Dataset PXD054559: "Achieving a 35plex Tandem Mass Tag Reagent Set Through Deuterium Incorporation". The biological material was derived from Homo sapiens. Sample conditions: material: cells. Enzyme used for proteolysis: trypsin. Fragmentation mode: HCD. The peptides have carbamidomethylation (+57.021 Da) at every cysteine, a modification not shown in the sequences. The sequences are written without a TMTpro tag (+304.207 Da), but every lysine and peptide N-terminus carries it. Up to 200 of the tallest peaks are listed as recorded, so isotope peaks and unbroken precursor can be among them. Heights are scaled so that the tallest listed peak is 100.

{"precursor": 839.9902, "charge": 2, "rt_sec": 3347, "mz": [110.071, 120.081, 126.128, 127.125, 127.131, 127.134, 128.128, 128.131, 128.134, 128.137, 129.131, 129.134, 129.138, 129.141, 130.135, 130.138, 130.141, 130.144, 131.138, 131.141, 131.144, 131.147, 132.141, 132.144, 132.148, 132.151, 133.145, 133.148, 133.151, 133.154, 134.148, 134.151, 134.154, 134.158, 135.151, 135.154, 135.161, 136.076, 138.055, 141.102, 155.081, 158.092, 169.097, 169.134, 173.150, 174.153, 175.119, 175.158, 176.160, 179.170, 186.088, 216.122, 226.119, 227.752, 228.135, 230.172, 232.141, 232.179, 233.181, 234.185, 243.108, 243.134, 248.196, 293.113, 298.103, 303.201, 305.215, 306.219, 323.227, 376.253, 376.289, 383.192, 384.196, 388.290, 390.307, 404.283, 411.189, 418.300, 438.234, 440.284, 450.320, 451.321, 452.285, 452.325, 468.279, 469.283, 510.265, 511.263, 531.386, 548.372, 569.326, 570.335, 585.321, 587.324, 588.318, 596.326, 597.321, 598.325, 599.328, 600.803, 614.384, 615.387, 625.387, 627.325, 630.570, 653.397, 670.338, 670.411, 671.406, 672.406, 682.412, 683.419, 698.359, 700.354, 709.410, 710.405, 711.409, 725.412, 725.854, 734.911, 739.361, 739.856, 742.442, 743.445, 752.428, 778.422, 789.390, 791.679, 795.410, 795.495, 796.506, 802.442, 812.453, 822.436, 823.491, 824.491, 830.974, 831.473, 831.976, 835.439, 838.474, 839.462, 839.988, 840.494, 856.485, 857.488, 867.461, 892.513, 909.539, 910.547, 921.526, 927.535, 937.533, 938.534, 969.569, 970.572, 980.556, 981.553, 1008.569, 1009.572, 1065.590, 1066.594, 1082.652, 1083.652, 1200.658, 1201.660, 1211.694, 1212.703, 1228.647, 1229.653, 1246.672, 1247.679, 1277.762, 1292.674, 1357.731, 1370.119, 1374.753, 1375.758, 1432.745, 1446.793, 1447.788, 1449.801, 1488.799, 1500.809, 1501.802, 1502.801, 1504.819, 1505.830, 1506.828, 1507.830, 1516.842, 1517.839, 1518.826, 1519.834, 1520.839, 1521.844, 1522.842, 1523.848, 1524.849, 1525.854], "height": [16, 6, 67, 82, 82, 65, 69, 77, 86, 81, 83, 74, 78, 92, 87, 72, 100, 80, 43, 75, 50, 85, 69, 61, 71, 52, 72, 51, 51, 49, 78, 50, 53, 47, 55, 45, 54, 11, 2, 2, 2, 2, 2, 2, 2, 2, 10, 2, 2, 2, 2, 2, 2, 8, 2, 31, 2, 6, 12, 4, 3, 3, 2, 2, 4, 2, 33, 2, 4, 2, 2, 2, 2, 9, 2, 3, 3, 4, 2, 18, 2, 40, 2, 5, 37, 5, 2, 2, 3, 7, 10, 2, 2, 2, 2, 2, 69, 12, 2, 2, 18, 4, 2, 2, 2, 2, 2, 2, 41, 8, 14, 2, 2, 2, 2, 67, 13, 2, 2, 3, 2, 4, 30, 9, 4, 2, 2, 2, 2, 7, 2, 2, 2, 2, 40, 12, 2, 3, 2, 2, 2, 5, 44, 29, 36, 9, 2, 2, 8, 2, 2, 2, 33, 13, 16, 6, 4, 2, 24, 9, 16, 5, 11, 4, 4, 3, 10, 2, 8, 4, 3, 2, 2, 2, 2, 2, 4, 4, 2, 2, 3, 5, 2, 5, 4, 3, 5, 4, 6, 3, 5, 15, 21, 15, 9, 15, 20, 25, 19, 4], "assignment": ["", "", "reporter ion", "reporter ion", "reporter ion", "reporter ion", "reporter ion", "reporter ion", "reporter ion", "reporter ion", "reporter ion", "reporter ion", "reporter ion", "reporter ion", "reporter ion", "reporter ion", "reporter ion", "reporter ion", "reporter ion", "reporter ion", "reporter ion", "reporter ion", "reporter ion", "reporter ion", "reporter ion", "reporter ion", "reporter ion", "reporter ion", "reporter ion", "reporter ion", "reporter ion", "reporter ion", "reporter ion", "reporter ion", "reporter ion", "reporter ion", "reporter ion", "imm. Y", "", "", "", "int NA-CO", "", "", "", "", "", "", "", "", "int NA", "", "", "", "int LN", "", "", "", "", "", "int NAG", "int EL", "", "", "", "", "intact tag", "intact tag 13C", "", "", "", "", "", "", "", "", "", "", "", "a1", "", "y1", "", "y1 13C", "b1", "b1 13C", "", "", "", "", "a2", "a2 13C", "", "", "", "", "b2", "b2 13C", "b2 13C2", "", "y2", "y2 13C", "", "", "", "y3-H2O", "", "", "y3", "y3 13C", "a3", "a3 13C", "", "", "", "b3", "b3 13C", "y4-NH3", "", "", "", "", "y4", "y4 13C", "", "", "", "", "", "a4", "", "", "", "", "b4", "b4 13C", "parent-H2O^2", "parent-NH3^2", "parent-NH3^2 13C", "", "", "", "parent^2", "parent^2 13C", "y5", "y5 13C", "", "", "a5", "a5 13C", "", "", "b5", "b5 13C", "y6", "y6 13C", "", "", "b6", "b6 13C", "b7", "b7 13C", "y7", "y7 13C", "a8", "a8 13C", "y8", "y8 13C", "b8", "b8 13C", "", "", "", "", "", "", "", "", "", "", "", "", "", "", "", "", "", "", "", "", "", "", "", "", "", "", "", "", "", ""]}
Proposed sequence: YELLNAGYK (99%)
Molecular formula: C66[13C]14H125N13[15N]4O21; Calculated mass: 1677.9587 Da; Explained intensity: 87%; Bond coverage: 8 of 8; Protein: DNA-directed RNA polymerase III subunit RPC1 (POLR3A, O14802); Taxon: Homo sapiens; Neutral mass: 1677.966 Da